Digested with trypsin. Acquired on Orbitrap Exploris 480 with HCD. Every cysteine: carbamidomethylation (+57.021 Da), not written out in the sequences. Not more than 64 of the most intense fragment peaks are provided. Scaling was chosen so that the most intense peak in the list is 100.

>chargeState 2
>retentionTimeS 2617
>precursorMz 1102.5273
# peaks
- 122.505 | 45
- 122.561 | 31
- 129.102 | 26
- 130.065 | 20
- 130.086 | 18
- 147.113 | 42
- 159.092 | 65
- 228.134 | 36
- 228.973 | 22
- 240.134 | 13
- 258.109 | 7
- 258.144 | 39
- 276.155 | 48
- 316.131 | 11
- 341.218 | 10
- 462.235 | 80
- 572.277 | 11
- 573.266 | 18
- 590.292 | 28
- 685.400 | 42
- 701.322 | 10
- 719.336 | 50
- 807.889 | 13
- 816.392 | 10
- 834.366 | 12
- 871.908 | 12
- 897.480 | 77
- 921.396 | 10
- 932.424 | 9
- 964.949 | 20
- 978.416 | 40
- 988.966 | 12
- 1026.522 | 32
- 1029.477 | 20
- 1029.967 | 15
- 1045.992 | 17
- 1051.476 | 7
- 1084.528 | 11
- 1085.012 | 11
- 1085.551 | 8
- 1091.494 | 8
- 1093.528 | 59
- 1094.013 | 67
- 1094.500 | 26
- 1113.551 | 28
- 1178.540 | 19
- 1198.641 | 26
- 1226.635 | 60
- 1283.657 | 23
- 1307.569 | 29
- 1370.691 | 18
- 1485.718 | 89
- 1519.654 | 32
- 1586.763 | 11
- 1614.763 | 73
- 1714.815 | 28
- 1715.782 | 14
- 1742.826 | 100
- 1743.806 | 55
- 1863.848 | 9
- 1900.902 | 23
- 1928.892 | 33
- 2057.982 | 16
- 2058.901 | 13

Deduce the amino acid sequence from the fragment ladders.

Precursor neutral mass is 2203.040 Da (m/z 1102.5273, charge state 2+).

y series from the C-terminal end, starting value H2O + H+ (19.018):
y1 147.113: +128.095 = K
y2 276.155: +129.042 = E
y3 462.235: +186.080 = W
y4 590.292: +128.057 = Q
y5 719.336: +129.044 = E
y6 834.366: +115.030 = D
y7 921.396: +87.030 = S
y8 978.416: +57.020 = G
y9 1091.494: +113.078 = L/I
y10 1178.540: +87.046 = S
y11 1307.569: +129.029 = E
y13 1519.654: +212.085 = a gap that may be D + P (this step gives no order)
y? 1863.848: +344.194 = residues not identified by this step
From: last y ion; to: whole peptide (MH+); difference: 340.20 = residues not identified by this step

b series, reading in from the N-terminus, initial value a proton (1.007):
b2 228.134: +227.127 = a gap that may be A + R, or L/I + N, or Q + V (this step gives no order)
b3 341.218: +113.084 = L/I
b? 685.400: +344.182 = residues not identified by this step
b? 897.480: +212.080 = a gap that may be D + P (this step gives no order)
b? 1026.522: +129.042 = E
b? 1113.551: +87.029 = S
b? 1226.635: +113.084 = L/I
b? 1283.657: +57.022 = G
b? 1370.691: +87.034 = S
b? 1485.718: +115.027 = D
b? 1614.763: +129.045 = E
b? 1742.826: +128.063 = Q
b? 1928.892: +186.066 = W
From the last b ion up to MH+ less water: 257.14 = a gap that may be E + K, or R + T (this step gives no order)

Partial sequence: [gap 227.127]L[gap 344.182][gap 212.080]ESLGSDEQWEK. Mass does not tell L from I, so L stands for either.

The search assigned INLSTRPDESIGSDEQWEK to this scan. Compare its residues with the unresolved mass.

Gap 227.127 -> IN (227.127)
Gap 344.182 -> STR (344.181)
Gap 212.080 -> PD (212.080)
Calculated mass 2203.039 Da; observed 2203.040 Da.

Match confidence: 0.99
Fragment ions:
  129.102 y1-18
  130.086 y1-17
  147.113 y1
  159.092 imm W
  228.134 b2
  258.109 internal-EQ
  258.144 y2-18
  276.155 y2
  316.131 internal-WE
  341.218 b3
  462.235 y3
  572.277 y4-18
  573.266 y4-17
  590.292 y4
  685.400 b6
  701.322 y5-18
  719.336 y5
  807.889 b15^2+
  834.366 y6
  871.908 b16^2+
  897.480 b8
  921.396 y7
  932.424 y16^2+
  964.949 b17^2+
  978.416 y8
  988.966 y17^2+
  1026.522 b9
  1029.477 b18^2+
  1045.992 y18^2+
  1085.551 a10
  1091.494 y9
  1093.528 parent-18^2+
  1094.013 parent-17^2+
  1113.551 b10
  1178.540 y10
  1198.641 a11
  1226.635 b11
  1283.657 b12
  1307.569 y11
  1370.691 b13
  1485.718 b14
  1519.654 y13
  1586.763 a15
  1614.763 b15
  1714.815 a16
  1742.826 b16
  1863.848 y16
  1900.902 a17
  1928.892 b17